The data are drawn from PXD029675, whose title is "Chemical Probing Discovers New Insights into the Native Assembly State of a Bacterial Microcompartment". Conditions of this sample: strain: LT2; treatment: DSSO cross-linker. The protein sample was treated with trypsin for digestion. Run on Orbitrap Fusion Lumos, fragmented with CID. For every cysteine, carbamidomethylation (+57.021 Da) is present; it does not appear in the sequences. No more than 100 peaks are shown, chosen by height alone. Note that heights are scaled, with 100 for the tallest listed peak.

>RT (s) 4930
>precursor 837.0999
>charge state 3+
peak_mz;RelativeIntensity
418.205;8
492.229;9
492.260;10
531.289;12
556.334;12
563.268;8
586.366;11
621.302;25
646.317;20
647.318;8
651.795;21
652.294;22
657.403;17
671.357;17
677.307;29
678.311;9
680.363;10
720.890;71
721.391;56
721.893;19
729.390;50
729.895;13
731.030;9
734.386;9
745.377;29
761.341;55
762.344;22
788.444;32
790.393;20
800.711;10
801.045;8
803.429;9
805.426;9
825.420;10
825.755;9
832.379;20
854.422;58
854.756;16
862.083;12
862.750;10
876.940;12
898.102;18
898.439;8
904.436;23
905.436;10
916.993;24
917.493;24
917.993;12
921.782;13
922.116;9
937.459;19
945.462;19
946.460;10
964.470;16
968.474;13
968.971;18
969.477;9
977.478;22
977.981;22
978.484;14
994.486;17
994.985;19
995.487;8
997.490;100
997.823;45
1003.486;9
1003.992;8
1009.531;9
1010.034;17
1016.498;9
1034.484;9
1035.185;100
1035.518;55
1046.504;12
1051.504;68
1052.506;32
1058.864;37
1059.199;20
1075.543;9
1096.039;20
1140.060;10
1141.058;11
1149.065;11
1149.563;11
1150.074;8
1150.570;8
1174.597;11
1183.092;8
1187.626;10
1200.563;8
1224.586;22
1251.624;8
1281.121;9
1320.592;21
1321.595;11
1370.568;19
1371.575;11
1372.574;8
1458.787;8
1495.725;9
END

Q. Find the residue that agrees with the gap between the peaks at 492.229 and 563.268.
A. Here the gap is 71.039, a match for alanine (A) with its residue mass of 71.037.

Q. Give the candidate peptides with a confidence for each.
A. VIETLSNPYGIATVFNLNADETK
Reliability: secure, 99%

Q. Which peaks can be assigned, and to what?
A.
492.23 y4
556.33 b5
563.27 y5
677.31 y6
678.31 y6 M+1
790.39 y7
876.94 y16(2+)
904.44 y8
905.44 y8 M+1
968.47 y18-H2O(2+)
968.97 y18-NH3(2+)
969.48 y18-NH3(2+) M+1
977.48 y18(2+)
977.98 y18(2+) M+1
978.48 y18(2+) M+2
1034.48 y9-NH3
1051.50 y9
1052.51 y9 M+1
1075.54 y20-H2O(2+)
1140.06 y21-H2O(2+)
1149.07 y21(2+)
1149.56 y21(2+) M+1
1150.07 y21(2+) M+2
1150.57 y21(2+) M+3
1187.63 b11
1251.62 y11
1458.79 b14